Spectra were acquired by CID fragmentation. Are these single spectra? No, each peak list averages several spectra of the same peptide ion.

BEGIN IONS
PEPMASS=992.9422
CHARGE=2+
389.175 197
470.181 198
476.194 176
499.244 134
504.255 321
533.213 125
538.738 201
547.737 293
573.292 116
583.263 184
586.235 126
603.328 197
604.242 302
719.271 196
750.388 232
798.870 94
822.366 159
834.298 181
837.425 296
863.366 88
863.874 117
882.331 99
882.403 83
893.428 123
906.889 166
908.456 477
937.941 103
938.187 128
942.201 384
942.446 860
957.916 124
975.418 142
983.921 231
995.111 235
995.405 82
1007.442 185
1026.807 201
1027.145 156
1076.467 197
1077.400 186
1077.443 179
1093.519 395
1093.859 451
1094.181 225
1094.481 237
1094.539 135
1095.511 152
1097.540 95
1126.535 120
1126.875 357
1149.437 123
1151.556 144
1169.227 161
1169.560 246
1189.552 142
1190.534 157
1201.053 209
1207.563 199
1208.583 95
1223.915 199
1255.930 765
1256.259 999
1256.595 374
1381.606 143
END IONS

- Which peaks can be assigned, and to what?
  504.26 y4
603.33 y5
750.39 y6
837.43 y7
908.46 y8
1094.54 y9
1151.56 y10
1381.61 y12
863.37 y16^2
906.89 y17^2
476.19 b5
533.21 b6
604.24 b7
719.27 b8
834.30 b9
1077.40 b11
586.24 b7-18
983.92 precursor-18^2
863.87 y16^2 13C

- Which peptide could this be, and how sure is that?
  ATSSEGADDGWASFVDELK
Estimated confidence: 0.99

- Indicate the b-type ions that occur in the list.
  b5, b6, b7, b8, b9 and b11.